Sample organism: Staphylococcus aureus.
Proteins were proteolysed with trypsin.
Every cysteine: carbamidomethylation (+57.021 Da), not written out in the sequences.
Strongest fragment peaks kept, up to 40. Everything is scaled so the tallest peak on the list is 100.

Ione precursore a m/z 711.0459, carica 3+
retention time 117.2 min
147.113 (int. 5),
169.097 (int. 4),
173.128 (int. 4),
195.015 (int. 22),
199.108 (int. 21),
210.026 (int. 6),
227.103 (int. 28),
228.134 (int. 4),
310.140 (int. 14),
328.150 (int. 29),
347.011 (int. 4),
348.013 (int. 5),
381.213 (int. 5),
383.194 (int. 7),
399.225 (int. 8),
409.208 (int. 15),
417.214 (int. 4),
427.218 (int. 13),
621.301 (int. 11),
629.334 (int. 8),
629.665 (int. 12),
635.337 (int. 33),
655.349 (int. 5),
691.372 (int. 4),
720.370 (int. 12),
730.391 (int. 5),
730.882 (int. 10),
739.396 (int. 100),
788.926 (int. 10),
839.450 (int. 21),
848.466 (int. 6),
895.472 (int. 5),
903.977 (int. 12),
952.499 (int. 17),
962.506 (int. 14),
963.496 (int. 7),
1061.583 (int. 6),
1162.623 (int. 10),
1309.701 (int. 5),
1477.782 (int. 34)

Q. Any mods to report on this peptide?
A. None.

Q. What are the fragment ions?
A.
147.11 → y1
169.10 → internal PA
199.11 → internal PE-CO
227.10 → internal PE
228.13 → b3
310.14 → internal PET-H2O
328.15 → internal PET
417.21 → internal PAFT
427.22 → internal PETV
621.30 → y6
635.34 → y18 3+
655.35 → y12 2+
720.37 → y7
730.39 → y14-H2O 2+
730.88 → y14-NH3 2+
739.40 → y14 2+
788.93 → y15 2+
839.45 → y16 2+
848.47 → y8
903.98 → y17 2+
952.50 → y18 2+
962.51 → y9
1061.58 → y10
1162.62 → y11
1309.70 → y12
1477.78 → y14

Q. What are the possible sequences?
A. GGLPETVPAFTVNKVCGSGLK
ID confidence: secure
Close rivals: none